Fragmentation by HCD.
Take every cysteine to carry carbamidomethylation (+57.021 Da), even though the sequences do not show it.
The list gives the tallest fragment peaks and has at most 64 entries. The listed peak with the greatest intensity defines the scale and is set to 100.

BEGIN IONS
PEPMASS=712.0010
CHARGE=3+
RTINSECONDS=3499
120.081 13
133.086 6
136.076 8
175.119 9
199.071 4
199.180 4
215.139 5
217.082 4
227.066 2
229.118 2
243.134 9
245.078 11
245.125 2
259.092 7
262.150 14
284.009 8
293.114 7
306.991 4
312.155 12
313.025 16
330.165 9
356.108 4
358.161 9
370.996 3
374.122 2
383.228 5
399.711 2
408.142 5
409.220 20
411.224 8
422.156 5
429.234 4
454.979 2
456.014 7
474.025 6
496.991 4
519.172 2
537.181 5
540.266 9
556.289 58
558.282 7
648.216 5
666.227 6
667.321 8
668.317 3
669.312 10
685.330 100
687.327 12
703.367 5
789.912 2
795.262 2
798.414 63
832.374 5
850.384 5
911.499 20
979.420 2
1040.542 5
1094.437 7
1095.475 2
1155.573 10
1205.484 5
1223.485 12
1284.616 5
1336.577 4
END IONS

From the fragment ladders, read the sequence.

For precursor m/z 712.0010 and charge 3+: neutral mass 2132.981 Da.

We read the y series from the C-terminus, starting from water plus a proton (19.018):
y1 175.119: +156.101 = R
y2 262.150: +87.031 = S
y3 409.220: +147.070 = F
y4 556.289: +147.069 = F
y5 685.330: +129.041 = E
y6 798.414: +113.084 = L/I
y7 911.499: +113.085 = L/I
y8 1040.542: +129.043 = E
y9 1155.573: +115.031 = D
y10 1284.616: +129.043 = E
The gap from the last y ion to the whole peptide (MH+) is 849.37, which corresponds to an open gap

b ladder as read from the N-terminus, with a proton (1.007) as the base:
b2 217.082: +216.075 = tentatively D + T, or E + S, order unknown
b3 330.165: +113.083 = L/I
b4 429.234: +99.069 = V
b5 558.282: +129.048 = E
b6 687.327: +129.045 = E
b7 850.384: +163.057 = Y
b8 979.420: +129.036 = E
b10 1223.485: +244.065 = tentatively D + E, order unknown
b11 1336.577: +113.092 = L/I

Result: [216.075 Da]LVEEYEDELLEFFSR, incomplete where a mass is shown. L = Leu or Ile.

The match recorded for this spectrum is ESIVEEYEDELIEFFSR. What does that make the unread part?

- ES: calculated 216.075, observed 216.075
Calculated mass 2132.979 Da; observed 2132.981 Da.

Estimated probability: 99%
Peak annotations: 120.081: imm. F, 136.076: imm. Y, 175.119: y1+, 199.071: b2-H2O+, 215.139: internal-EL-CO, 217.082: b2+, 227.066: internal-ED-H2O, 229.118: internal-VE, 243.134: internal-EL, 245.078: internal-ED, 245.125: y2-NH3+, 259.092: internal-EE, 262.150: y2+, 293.114: internal-EY, 312.155: b3-H2O+, 330.165: b3+, 356.108: internal-EDE-H2O, 358.161: internal-VEE, 374.122: internal-EDE, 399.711: y6++, 408.142: internal-YED, 409.220: y3+, 411.224: b4-H2O+, 422.156: internal-EEY, 429.234: b4+, 537.181: internal-EYED, 540.266: b5-H2O+, 556.289: y4+, 558.282: b5+, 667.321: y5-H2O+, 669.312: b6-H2O+, 685.330: y5+, 687.327: b6+, 798.414: y6+, 832.374: b7-H2O+, 850.384: b7+, 911.499: y7+, 979.420: b8+, 1040.542: y8+, 1155.573: y9+, 1205.484: b10-H2O+, 1223.485: b10+, 1284.616: y10+, 1336.577: b11+